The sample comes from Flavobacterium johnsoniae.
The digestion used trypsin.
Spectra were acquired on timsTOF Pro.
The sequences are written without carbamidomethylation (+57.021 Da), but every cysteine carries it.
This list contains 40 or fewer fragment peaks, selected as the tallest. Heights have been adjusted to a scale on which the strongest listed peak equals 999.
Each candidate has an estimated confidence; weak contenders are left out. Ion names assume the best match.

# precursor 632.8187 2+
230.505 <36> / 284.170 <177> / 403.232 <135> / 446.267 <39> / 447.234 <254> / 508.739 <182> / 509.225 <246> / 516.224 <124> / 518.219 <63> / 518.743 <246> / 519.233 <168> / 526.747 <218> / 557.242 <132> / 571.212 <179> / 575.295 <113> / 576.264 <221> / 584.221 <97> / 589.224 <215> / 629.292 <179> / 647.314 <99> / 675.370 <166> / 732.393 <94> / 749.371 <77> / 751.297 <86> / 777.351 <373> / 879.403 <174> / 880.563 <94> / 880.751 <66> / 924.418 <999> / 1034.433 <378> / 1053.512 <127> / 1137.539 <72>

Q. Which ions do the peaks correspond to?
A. 284.17 -> y2, 447.23 -> y3, 575.30 -> y4, 777.35 -> y6, 924.42 -> y7, 526.75 -> y8++

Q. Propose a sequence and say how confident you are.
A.
- LVQFSDQYHK, probability 0.99

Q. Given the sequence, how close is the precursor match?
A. The calculated m/z equals 632.8197; accordingly, the error equals -1.5 ppm.

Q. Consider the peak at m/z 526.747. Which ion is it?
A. You are looking at y8++ at m/z 526.747, which corresponds to the last 8 residues (QFSDQYHK), charge 2+.